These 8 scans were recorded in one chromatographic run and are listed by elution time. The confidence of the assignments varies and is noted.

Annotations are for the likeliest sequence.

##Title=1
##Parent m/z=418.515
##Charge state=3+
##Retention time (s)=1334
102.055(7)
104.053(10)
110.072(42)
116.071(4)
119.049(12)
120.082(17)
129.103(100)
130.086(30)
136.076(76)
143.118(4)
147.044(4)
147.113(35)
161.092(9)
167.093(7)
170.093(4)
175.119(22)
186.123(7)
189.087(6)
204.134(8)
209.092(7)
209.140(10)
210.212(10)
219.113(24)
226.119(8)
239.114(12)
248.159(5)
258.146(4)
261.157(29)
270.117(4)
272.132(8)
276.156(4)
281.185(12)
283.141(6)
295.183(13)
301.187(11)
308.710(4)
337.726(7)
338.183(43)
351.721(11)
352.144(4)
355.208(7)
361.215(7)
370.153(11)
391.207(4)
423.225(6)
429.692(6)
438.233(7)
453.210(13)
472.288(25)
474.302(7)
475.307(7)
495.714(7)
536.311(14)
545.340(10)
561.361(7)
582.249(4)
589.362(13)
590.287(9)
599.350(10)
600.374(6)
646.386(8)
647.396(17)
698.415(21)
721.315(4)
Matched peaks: [(104.053, "Imm-M"), (110.072, "Imm-H"), (129.103, "y(1)-H2O"), (130.086, "y(1)-NH3"), (136.076, "Imm-Y"), (147.113, "y(1)"), (261.157, "y(2)"), (352.144, "int MTH-H2O"), (370.153, "int MTH"), (429.692, "y(7)^2"), (590.287, "y(5)"), (721.315, "y(6)")]
Peptide candidates:
#1 YMTHMVDN[+0.9840]NK	85%
#2 YMTHMVDNN[+0.9840]K	10%
Localization is not certain.

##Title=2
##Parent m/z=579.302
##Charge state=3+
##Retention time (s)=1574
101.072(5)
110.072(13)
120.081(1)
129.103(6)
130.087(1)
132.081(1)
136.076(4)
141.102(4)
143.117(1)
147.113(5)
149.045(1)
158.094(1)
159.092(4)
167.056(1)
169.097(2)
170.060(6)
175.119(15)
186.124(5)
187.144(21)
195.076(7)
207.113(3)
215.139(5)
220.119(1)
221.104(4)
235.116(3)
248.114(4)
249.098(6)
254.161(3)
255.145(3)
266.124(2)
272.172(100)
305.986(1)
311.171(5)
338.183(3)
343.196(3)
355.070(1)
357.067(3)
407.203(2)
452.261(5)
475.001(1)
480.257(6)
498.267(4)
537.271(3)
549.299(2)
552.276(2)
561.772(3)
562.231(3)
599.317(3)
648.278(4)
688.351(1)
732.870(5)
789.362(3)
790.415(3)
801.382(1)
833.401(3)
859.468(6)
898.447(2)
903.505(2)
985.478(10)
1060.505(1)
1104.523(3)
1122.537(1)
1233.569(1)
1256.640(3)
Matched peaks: [(101.072, "Imm-Q"), (110.072, "Imm-H"), (158.094, "y(1)-NH3"), (175.119, "y(1)"), (187.144, "a(2)"), (215.139, "b(2)"), (254.161, "y(2)-H2O"), (255.145, "y(2)-NH3"), (266.124, "int QH"), (272.172, "y(2)"), (311.171, "int PVN"), (343.196, "b(3)"), (452.261, "b(8)^2"), (480.257, "b(4)"), (562.231, "int K[+57.0215]TC[+57.0215]D"), (648.278, "y(5)"), (688.351, "y(11)-H2O^2"), (732.870, "b(12)^2"), (790.415, "b(7)"), (833.401, "y(6)"), (903.505, "b(8)"), (1256.640, "y(10)")]
Peptide candidates:
#1 TIQHPVNIK[+57.0215]TC[+57.0215]DPR	75%
#2 something unlisted	25%

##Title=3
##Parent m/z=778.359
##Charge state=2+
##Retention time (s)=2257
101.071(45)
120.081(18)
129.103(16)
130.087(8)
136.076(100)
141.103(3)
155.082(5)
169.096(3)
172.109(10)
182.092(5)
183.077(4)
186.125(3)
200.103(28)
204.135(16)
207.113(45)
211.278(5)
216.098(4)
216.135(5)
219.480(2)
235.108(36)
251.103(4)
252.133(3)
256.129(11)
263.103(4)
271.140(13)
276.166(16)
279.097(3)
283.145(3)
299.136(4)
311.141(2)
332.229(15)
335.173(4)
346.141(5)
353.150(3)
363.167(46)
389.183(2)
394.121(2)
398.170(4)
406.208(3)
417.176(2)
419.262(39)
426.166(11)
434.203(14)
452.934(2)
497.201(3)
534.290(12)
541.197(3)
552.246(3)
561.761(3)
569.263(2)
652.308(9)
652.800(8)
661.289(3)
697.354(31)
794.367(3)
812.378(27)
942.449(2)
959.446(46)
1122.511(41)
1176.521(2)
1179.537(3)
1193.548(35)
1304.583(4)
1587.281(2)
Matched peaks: [(101.071, "Imm-Q"), (120.081, "Imm-F"), (129.103, "y(1)-H2O"), (130.087, "y(1)-NH3"), (136.076, "Imm-Y"), (172.109, "int AQ-CO"), (200.103, "int AQ"), (207.113, "a(2)"), (235.108, "b(2)"), (251.103, "int DY-CO"), (263.103, "int FD"), (271.140, "int AQA"), (279.097, "int DY"), (283.145, "int YF-CO"), (311.141, "int YF"), (332.229, "y(2)"), (335.173, "a(3)"), (346.141, "b(3)-NH3"), (363.167, "b(3)"), (406.208, "a(4)"), (417.176, "b(4)-NH3"), (419.262, "y(3)"), (426.166, "int YFD"), (434.203, "b(4)"), (497.201, "int AYFD"), (534.290, "y(4)"), (541.197, "int FDYD"), (561.761, "y(8)^2"), (652.308, "y(10)-H2O^2"), (652.800, "y(10)-NH3^2"), (697.354, "y(5)"), (794.367, "y(6)-H2O"), (812.378, "y(6)"), (959.446, "y(7)"), (1122.511, "y(8)"), (1176.521, "y(9)-NH3"), (1193.548, "y(9)"), (1304.583, "y(10)-NH3")]
Peptide candidates:
#1 YAQAYFDYDSK[+57.0215]K	60%
#2 YAQAYFDYDSKK[+57.0215]	15%
#3 something unlisted	25%
Localization is not certain.

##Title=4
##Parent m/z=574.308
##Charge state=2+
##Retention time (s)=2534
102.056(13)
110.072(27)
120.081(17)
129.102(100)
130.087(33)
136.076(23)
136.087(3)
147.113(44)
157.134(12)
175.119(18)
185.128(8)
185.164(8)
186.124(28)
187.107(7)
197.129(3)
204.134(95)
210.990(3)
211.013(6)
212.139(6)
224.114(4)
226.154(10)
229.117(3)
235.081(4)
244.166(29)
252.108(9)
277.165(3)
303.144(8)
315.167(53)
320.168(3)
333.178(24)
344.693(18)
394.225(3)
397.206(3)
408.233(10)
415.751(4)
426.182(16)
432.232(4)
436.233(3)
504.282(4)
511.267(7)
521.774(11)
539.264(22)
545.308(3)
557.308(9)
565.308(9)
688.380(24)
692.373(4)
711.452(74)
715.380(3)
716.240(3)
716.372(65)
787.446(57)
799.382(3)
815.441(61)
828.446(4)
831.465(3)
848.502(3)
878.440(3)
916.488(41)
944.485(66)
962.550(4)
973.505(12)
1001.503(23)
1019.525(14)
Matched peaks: [(102.056, "Imm-E"), (129.102, "y(1)-H2O"), (130.087, "y(1)-NH3"), (136.076, "Imm-Y"), (147.113, "y(1)"), (186.124, "y(2)-H2O"), (187.107, "y(2)-NH3"), (204.134, "y(2)"), (229.117, "int VE"), (303.144, "b(2)-NH3"), (315.167, "y(3)-H2O"), (320.168, "b(2)"), (333.178, "y(3)"), (397.206, "int VD[-18.0106]SL"), (565.308, "p-H2O^2"), (688.380, "a(6)"), (716.372, "b(6)"), (787.446, "a(7)"), (815.441, "b(7)"), (828.446, "y(8)"), (916.488, "a(8)"), (944.485, "b(8)"), (973.505, "a(9)"), (1001.503, "b(9)")]
Peptide candidates:
#1 YRVD[-18.0106]SLVEGK	70%
#2 YRVDS[-18.0106]LVEGK	15%
#3 something unlisted	15%
Localization is not certain.

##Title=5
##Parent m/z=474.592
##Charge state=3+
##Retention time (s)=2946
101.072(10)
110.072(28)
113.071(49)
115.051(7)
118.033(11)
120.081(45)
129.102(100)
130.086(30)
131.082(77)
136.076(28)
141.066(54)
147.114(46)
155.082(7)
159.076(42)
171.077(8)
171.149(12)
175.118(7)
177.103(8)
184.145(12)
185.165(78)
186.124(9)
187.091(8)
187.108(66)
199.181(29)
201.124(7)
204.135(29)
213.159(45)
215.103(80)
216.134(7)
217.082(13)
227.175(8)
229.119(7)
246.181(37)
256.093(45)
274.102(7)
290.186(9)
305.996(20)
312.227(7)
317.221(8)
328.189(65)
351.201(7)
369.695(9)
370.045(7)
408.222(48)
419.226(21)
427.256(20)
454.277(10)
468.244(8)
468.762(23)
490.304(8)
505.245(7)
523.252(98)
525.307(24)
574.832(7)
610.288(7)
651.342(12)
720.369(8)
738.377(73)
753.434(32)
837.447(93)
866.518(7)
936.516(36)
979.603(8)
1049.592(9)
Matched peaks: [(120.081, "Imm-F"), (129.102, "y(1)-H2O"), (130.086, "y(1)-NH3"), (131.082, "a(2)"), (141.066, "b(2)-H2O"), (147.114, "y(1)"), (159.076, "b(2)"), (185.165, "int VL-CO"), (186.124, "y(2)-H2O"), (187.108, "y(2)-NH3"), (204.135, "y(2)"), (213.159, "int VL"), (215.103, "int DV"), (216.134, "int SK"), (217.082, "int TD"), (256.093, "b(3)-H2O"), (274.102, "b(3)"), (312.227, "int VLV"), (328.189, "int DVL"), (351.201, "y(3)"), (369.695, "y(7)^2"), (408.222, "y(4)"), (419.226, "y(8)^2"), (427.256, "int DVLV"), (468.244, "b(5)-H2O"), (468.762, "y(9)^2"), (523.252, "y(5)"), (525.307, "y(10)^2"), (574.832, "y(11)^2"), (651.342, "y(6)"), (720.369, "y(7)-H2O"), (738.377, "y(7)"), (837.447, "y(8)"), (936.516, "y(9)"), (1049.592, "y(10)")]
Peptide candidates:
#1 GTDVLVVSKN[+0.9840]GFGK	99%

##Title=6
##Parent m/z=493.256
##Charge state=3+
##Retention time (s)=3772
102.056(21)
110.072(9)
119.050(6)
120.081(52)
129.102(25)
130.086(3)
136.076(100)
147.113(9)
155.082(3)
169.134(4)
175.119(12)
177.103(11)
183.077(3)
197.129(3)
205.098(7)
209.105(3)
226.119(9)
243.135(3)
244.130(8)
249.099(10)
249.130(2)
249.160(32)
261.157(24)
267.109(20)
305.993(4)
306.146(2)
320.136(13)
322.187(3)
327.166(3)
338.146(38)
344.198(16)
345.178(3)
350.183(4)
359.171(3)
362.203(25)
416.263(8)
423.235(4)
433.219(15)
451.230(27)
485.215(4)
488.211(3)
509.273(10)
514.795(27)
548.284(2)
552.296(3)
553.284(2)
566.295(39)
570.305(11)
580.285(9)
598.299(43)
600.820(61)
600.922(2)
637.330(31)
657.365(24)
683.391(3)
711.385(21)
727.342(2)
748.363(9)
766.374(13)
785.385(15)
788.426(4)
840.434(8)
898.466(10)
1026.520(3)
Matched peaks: [(102.056, "a(1)"), (110.072, "Imm-H"), (120.081, "Imm-F"), (129.102, "y(1)-H2O"), (130.086, "y(1)-NH3"), (147.113, "y(1)"), (177.103, "int GF-CO"), (205.098, "int GF"), (209.105, "int HA"), (226.119, "b(4)^2"), (243.135, "int LE"), (244.130, "y(2)-NH3"), (249.099, "b(2)-H2O"), (261.157, "y(2)"), (267.109, "b(2)"), (306.146, "int GFT"), (320.136, "b(3)-H2O"), (322.187, "int HAL"), (338.146, "b(3)"), (345.178, "y(3)-NH3"), (362.203, "y(3)"), (423.235, "a(4)"), (433.219, "b(4)-H2O"), (451.230, "b(4)"), (509.273, "y(4)"), (548.284, "y(5)-H2O"), (566.295, "y(5)"), (570.305, "y(10)^2"), (580.285, "b(5)-H2O"), (598.299, "b(5)"), (637.330, "y(6)"), (683.391, "a(6)"), (711.385, "b(6)"), (748.363, "y(7)-H2O"), (766.374, "y(7)"), (840.434, "b(7)"), (1026.520, "y(9)")]
Peptide candidates:
#1 EHALFLEAGFTNK with an M+1 precursor	99%

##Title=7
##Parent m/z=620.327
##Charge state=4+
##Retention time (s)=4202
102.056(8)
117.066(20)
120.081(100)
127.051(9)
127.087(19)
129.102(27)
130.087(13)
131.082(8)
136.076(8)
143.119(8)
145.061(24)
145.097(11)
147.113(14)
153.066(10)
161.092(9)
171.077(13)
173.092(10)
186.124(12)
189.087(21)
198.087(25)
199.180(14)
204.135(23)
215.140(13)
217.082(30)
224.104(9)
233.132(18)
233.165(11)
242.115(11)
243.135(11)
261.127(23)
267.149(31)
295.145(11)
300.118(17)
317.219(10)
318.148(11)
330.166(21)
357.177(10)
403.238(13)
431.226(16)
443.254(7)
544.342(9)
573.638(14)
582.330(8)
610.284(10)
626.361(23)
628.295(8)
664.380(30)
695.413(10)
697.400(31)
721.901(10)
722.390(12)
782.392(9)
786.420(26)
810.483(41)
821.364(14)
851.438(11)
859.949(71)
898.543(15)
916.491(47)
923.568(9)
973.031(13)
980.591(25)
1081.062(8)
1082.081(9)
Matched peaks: [(102.056, "Imm-E"), (117.066, "a(2)"), (120.081, "Imm-F"), (127.051, "b(2)-H2O"), (129.102, "y(1)-H2O"), (130.087, "y(1)-NH3"), (145.061, "b(2)"), (145.097, "int AT-CO"), (147.113, "y(1)"), (161.092, "int TS-CO"), (171.077, "int TS-H2O"), (173.092, "int AT"), (186.124, "y(2)-H2O"), (189.087, "int TS"), (198.087, "b(3)-H2O"), (204.135, "y(2)"), (215.140, "int EL-CO"), (217.082, "int SE"), (243.135, "int EL"), (317.219, "y(3)"), (330.166, "int SEL"), (357.177, "int ENL"), (443.254, "y(11)^3"), (544.342, "y(5)"), (573.638, "y(14)^3"), (628.295, "b(7)-H2O"), (664.380, "y(11)^2"), (695.413, "int PKENLL"), (721.901, "y(12)^2"), (786.420, "y(13)^2"), (851.438, "y(14)-NH3^2"), (859.949, "y(14)^2"), (898.543, "y(8)"), (916.491, "y(15)^2"), (973.031, "y(16)^2"), (1081.062, "y(18)^2")]
Peptide candidates:
#1 GSATSELIFEDC[+57.0215]RIPKENLLGK with an M+1 precursor	99%

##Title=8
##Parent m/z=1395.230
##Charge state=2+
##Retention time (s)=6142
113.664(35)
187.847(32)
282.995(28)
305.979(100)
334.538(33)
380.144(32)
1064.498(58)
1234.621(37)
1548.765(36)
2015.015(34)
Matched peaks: [(1064.498, "y(10)"), (1234.621, "y(12)"), (1548.765, "y(16)")]
Peptide candidates:
#1 DLVSLTDANVIVSGGLGLGGPEGFEMLK with an M+1 precursor	60%
#2 something unlisted	40%

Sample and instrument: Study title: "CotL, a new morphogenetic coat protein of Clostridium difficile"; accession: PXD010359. Sample organism: Clostridioides difficile 630. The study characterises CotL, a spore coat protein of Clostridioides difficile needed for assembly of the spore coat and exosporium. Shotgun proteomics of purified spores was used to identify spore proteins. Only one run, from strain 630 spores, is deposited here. Spore protein pellets in 8 M urea/100 mM NH4HCO3, sonicated, reduced (TCEP), alkylated (iodoacetamide), digested with Lys-C then trypsin, C18 desalted; nLC-1000 coupled to Q Exactive HF, DDA. Experimental condition: strain: 630; material: spores; extract: total spore proteins, urea 8 M. The digesting enzyme was trypsin. Acquisition details: instrument Q Exactive HF, fragmentation HCD.